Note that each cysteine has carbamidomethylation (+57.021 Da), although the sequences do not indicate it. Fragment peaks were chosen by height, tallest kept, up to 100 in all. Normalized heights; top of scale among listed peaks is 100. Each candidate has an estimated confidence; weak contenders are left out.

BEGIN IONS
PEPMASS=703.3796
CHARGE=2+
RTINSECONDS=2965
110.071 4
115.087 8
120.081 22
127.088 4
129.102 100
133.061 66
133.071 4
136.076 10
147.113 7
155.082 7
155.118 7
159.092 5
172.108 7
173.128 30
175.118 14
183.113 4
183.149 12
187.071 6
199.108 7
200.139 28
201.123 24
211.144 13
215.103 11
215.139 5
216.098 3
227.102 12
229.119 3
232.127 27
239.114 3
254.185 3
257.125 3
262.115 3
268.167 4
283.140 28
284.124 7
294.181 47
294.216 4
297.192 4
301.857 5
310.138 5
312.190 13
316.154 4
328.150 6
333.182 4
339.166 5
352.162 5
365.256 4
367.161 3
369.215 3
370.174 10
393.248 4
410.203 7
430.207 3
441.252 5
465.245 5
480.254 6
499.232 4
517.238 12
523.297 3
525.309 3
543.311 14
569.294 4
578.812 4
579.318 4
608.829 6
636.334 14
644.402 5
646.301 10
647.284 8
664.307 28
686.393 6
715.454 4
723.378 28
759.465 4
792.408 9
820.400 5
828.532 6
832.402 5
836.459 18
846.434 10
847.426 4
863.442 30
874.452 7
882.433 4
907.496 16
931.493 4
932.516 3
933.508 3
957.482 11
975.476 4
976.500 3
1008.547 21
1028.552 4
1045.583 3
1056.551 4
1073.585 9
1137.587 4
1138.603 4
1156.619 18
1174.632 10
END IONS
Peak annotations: immonium F = 120.081, y1 = 133.061, b2-NH3 = 183.113, b2 = 200.139, y2-NH3 = 215.103, y2 = 232.127, internal PGQ = 283.140, internal PLT-H2O = 294.181, b3 = 297.192, internal PLT = 312.190, y3-NH3 = 316.154, y3 = 333.182, internal PGQS = 370.174, b5-NH3 = 465.245, internal PGQSF = 517.238, y5-H2O = 525.309, y5 = 543.311, b6 = 569.294, b11-H2O 2+ = 578.812, b11-H2O 2+ isotope = 579.318, internal PGQSFF = 664.307, b8 = 863.442, a10 = 1045.583, b10-NH3 = 1056.551, b10 = 1073.585, b11-H2O = 1156.619, b11 = 1174.632
Call: AKPGQSFFPLTVN, 99%
Modifications: none | Calculated monoisotopic mass: 1404.7402 Da | Error: +3.2 ppm | Cleavages seen: 7 of 12 | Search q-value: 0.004 | Measured neutral mass: 1404.745 Da | Termini: one end was not made by the enzyme | Residues whose order the peaks leave open: A1-K2, G4-S6, P9-L10

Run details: Proteins were subjected to digestion with trypsin. How were the spectra acquired? On Q Exactive, using HCD.